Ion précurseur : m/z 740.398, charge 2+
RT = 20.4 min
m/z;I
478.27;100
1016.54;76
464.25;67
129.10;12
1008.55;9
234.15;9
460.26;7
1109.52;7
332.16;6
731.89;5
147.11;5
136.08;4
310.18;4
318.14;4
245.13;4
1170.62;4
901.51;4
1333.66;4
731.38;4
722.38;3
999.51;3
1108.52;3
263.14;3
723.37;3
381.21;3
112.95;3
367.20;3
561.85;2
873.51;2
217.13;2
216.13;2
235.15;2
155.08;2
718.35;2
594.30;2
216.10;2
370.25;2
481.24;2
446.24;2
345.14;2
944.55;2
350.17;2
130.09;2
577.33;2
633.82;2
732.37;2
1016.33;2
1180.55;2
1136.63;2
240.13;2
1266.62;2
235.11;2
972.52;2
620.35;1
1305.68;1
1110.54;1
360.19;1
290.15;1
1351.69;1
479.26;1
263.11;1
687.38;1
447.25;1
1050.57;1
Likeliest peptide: RSATGLTTIDPGYK
P(correct): 90%
Modifications: none
Elemental formula: C64H106N18O22
Calculated monoisotopic mass: 1478.7729 Da
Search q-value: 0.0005
Observed mass: 1478.781 Da
Peptide ends: one end was not made by the enzyme
Order not fixed by the main ion series: R1-T7, T8-I9
Explained peaks:
129.10,y1-H2O
130.09,y1-NH3
136.08,immonium Y
147.11,y1
155.08,internal PG
310.18,y2
318.14,internal PGY
350.17,y3-NH3
367.20,y3
446.24,y4-H2O
464.25,y4
687.38,b7
731.38,precursor-H2O^2
731.89,precursor-NH3^2
901.51,b9
999.51,b10-NH3
1016.54,b10
1305.68,y13-H2O
1333.66,b13

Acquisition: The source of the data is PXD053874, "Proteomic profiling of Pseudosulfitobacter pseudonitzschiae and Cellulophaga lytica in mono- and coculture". The study's record names Cellulophaga lytica and Pseudosulfitobacter pseudonitzschiae. Recorded for this sample: material: cells from agar colonies; medium: RMAR agar (1.2% agar). Cleaved with trypsin. Acquired on Orbitrap Exploris 480 with HCD.